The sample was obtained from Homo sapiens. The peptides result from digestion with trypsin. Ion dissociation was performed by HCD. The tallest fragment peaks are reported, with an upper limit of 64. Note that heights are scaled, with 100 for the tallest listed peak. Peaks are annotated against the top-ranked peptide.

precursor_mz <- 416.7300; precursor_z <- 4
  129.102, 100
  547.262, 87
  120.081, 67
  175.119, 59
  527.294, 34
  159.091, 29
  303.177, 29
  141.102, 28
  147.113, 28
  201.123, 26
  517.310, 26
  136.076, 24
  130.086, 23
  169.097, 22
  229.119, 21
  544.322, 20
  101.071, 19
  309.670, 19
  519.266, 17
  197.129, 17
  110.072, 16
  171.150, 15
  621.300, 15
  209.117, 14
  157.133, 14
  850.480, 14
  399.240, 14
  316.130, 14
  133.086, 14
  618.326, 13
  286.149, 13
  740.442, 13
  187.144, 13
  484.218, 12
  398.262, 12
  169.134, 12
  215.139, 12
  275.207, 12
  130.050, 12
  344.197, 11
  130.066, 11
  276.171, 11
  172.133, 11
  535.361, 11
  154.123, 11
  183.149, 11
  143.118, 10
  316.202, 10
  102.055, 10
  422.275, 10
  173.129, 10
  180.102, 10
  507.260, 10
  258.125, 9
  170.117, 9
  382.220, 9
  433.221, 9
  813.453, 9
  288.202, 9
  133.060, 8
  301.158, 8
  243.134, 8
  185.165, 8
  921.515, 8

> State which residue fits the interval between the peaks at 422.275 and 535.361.
Delta = 113.086; match: leucine or isoleucine (L/I) (residue mass 113.084).

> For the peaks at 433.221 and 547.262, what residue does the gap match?
The gap is 114.041, which matches asparagine (N), residue mass 114.043.

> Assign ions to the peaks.
147.11: y1, 275.21: y2, 422.28: y3, 535.36: y4, 850.48: y6, 921.52: y7, 433.22: b3, 547.26: b4, 129.10: y1-H2O, 130.09: y1-NH3, 519.27: a4, 484.22: internal PAWE, 102.06: immonium E, 120.08: immonium F, 159.09: immonium W

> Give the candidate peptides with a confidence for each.
FRENVPAWEIFKK, very high

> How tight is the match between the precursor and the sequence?
We calculate m/z 416.7293, so the error is +1.6 ppm.

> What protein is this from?
RNA helicase aquarius (AQR, O60306), residues 102 to 114.

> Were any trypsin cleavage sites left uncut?
After R2 and K12; 2 in total.

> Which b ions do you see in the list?
b3 and b4.